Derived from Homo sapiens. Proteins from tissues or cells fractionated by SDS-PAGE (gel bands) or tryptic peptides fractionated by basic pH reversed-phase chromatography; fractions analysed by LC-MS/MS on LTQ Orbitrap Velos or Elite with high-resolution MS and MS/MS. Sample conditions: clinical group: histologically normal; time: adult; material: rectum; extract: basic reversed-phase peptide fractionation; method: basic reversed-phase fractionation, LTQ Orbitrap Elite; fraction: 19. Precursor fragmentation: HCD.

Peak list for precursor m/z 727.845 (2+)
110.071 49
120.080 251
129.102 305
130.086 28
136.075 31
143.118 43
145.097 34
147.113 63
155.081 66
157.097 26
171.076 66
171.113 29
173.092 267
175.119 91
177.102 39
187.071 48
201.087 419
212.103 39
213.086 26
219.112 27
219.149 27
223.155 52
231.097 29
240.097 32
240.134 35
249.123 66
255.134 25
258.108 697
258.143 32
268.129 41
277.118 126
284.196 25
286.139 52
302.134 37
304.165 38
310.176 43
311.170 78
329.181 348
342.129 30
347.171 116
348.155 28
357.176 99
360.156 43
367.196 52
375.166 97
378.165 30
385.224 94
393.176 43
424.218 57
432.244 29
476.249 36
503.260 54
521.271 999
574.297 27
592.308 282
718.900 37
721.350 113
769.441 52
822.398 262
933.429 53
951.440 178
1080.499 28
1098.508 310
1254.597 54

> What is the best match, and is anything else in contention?
AEGVFETEAPGGYK (confident)

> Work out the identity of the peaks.
120.080: imm(F) | 129.102: y1-H2O+ | 130.086: y1-NH3+ | 136.075: imm(Y) | 147.113: y1+ | 155.081: int(PG) | 157.097: int(GV) | 173.092: a2+ | 187.071: int(EG) | 201.087: b2+ | 212.103: int(PGG) | 213.086: int(ET-H2O) | 231.097: int(ET) | 240.097: b3-H2O+ | 249.123: int(FE-CO) | 258.108: b3+ | 268.129: int(EGV-H2O) | 277.118: int(FE) | 286.139: int(EGV) | 302.134: int(TEA) | 304.165: int(GVF) | 310.176: y2+ | 329.181: a4+ | 357.176: b4+ | 360.156: int(FET-H2O) | 367.196: y3+ | 375.166: int(PGGY) | 378.165: int(FET) | 424.218: y4+ | 521.271: y5+ | 592.308: y6+ | 721.350: y7+ | 822.398: y8+ | 933.429: y9-H2O+ | 951.440: y9+ | 1080.499: y10-H2O+ | 1098.508: y10+ | 1254.597: y12+

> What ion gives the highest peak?
m/z 521.271: y5+, the last 5 residues (PGGYK), charge 1+.

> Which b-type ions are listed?
b2, b3 and b4.

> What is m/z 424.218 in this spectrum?
For m/z 424.218, the assignment is y4+: the last 4 residues (GGYK), charge 1+.